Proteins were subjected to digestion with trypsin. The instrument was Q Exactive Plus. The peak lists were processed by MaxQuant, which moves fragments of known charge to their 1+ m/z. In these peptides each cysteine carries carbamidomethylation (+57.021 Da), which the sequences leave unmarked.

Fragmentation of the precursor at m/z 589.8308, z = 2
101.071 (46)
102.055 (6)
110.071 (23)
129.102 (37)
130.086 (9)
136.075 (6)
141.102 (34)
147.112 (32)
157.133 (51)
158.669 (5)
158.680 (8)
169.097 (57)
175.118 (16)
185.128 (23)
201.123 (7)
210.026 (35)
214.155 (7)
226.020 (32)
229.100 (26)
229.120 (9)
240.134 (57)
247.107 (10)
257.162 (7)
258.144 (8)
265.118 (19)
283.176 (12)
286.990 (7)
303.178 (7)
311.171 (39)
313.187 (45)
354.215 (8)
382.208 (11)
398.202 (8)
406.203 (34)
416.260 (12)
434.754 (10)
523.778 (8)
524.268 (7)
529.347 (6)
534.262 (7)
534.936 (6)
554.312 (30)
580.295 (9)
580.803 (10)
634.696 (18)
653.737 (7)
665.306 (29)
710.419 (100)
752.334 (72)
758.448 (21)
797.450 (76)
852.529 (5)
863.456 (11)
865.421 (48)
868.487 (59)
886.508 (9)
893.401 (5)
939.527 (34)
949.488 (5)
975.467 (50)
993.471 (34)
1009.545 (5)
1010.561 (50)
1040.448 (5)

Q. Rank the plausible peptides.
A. APAAASPPEVIR
Assignment confidence: 0.99

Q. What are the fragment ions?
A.
175.118: y1
710.419: y6
797.450: y7
868.487: y8
939.527: y9
1010.561: y10
554.312: y11 2+
169.097: b2
240.134: b3
311.171: b4
382.208: b5
141.102: a2
283.176: a4
354.215: a5
398.202: int PAAAS
102.055: imm(E)